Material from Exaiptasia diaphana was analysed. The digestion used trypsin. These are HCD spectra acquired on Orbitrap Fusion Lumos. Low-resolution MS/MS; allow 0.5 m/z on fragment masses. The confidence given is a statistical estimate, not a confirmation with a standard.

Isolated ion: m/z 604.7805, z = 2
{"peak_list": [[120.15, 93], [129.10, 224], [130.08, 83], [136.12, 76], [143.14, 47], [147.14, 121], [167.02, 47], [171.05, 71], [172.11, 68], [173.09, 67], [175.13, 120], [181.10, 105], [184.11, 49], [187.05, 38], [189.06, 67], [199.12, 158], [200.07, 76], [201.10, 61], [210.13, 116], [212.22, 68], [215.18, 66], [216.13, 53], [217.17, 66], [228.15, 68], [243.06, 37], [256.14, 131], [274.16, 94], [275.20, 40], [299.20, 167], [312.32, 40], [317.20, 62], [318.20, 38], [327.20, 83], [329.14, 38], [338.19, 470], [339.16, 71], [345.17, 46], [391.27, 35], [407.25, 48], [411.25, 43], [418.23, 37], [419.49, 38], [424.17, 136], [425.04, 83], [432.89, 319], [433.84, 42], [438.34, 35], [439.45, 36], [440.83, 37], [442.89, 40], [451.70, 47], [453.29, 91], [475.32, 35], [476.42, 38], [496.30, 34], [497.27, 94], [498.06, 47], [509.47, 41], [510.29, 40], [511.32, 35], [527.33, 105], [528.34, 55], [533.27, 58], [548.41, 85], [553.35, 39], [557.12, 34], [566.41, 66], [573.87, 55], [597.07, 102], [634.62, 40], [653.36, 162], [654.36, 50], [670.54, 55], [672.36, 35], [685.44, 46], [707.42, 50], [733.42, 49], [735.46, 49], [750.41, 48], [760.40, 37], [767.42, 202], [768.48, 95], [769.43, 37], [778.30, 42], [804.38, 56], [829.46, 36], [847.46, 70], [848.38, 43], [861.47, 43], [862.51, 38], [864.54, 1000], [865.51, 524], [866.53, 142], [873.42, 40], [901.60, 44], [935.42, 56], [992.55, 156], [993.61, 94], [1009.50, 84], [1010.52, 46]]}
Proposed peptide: ESGAPNSLDYR
Confidence in the match: almost certain
Error: -0.4 ppm
Backbone bonds with an ion: 9 of 10
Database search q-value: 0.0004
Protein: Inorganic pyrophosphatase (A0A913WX55)
Species: Exaiptasia diaphana
Observed mass: 1207.546 Da
Residues the ladder does not order: E1-S2
Labelled peaks: {"imm. Y": 136.12, "y1": 175.13, "a2": 189.06, "b2-18": 199.12, "b2": 217.17, "b3-18": 256.14, "b3": 274.16, "a4": 317.20, "b4-18": 327.20, "y2": 338.19, "b4": 345.17, "y7^2+": 432.89, "y3": 453.29, "y4-18": 548.41, "y4": 566.41, "y5": 653.36, "y5 13C": 654.36, "y6-17": 750.41, "y6": 767.42, "y6 13C": 768.48, "y7-17": 847.46, "y7-17 13C": 848.38, "y7": 864.54, "y7 13C": 865.51, "y8": 935.42, "y9": 992.55, "y9 13C": 993.61}